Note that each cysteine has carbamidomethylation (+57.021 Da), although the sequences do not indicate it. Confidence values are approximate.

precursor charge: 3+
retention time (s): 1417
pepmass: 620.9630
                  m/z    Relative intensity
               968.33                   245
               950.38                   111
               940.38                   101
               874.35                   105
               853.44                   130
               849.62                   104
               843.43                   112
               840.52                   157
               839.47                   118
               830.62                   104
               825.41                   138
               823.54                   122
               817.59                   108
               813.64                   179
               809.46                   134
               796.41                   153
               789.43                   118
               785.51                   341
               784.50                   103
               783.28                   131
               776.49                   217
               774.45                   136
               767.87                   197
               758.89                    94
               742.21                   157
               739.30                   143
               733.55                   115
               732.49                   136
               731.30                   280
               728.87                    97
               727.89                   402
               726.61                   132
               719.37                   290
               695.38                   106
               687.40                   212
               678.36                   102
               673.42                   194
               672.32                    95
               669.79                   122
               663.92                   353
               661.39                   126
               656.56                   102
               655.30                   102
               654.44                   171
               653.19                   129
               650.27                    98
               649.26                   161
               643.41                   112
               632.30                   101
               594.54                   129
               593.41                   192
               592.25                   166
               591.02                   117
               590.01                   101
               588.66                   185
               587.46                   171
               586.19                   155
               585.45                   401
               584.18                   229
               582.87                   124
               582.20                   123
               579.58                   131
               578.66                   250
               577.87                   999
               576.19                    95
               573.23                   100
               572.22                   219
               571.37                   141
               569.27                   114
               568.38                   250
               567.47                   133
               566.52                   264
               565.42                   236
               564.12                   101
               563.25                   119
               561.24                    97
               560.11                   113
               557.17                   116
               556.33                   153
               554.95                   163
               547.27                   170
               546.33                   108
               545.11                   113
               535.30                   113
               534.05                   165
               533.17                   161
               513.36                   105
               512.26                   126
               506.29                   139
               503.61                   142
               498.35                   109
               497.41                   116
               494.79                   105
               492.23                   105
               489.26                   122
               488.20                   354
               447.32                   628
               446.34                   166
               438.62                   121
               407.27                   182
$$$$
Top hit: ER[+6.0201]DQGGFGDR[+6.0201]NEYGSR[+6.0201] [0.99]
PTMs: a heavy SILAC label on R2, a heavy SILAC label on R10 and a heavy SILAC label on R16
Chemical formula: C56[13C]18H111N27O29
Theoretical neutral mass: 1859.8645 Da
Precursor error: +1.4 ppm
Matched intensity: 29%
Protein: Far upstream element-binding protein 2 (KHSRP, Q92945)
Location: 305-320
Species: Homo sapiens
Precursor neutral mass: 1859.867 Da
Residues the ladder does not order: N11-E12, Y13-R16
Explained peaks: 488.20 (y4); 731.30 (y6); 447.32 (y7^2+); 663.92 (y12^2+); 727.89 (y13^2+); 785.51 (y14^2+); 577.87 (y15^3+); 535.30 (b4); 592.25 (b5); 649.26 (b6); 796.41 (b7); 853.44 (b8); 968.33 (b9); 687.40 (b12^2+); 489.26 (y4 iso1); 732.49 (y6 iso1)

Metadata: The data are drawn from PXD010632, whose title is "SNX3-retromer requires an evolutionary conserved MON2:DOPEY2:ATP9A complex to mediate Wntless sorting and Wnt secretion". Organism(s): Homo sapiens. Sample conditions: strain: RPE-1; material: cell lysate; extract: GFP nanotrap immunoprecipitation; silac channels: GFP (light), GFP-SNX3 (medium), GFP-SNX12 (heavy). Protein digestion was performed with trypsin. Spectra were recorded on LTQ Orbitrap Velos using CID fragmentation. Fragment tolerance: 0.5 m/z.